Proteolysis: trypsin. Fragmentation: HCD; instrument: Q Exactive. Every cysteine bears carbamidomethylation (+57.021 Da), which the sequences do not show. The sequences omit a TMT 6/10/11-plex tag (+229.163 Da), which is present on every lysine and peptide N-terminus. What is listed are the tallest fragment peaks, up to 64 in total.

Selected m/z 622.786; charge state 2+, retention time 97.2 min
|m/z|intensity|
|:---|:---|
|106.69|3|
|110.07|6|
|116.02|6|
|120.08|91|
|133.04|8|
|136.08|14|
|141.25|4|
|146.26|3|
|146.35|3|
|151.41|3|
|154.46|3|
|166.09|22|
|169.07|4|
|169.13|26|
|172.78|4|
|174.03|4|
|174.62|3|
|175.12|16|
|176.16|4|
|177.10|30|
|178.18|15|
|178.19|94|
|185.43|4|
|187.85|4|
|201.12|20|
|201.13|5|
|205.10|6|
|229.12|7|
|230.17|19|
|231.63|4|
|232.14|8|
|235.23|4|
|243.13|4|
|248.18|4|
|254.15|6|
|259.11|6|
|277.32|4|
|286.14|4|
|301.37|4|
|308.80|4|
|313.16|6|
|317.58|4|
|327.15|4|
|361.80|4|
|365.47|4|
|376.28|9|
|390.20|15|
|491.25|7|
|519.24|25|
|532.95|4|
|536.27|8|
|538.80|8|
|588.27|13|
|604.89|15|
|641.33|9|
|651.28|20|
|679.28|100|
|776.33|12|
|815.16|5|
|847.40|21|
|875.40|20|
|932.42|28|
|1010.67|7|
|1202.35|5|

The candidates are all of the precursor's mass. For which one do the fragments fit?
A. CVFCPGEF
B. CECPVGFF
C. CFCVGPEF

The answer is CECPVGFF, option B. Match counts for b and y ions: 2 for A, 8 for B and 2 for C.

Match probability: 99%
Fragment annotation: 166.09 [y1], 313.16 [y2], 390.20 [b1], 519.24 [b2], 679.28 [b3], 776.33 [b4], 875.40 [b5], 932.42 [b6], 491.25 [a2], 651.28 [a3], 847.40 [a5], 177.10 [internal GF-CO], 205.10 [internal GF], 254.15 [internal PVG], 120.08 [imm. F], 133.04 [imm. C(cam)], 230.17 [whole tag]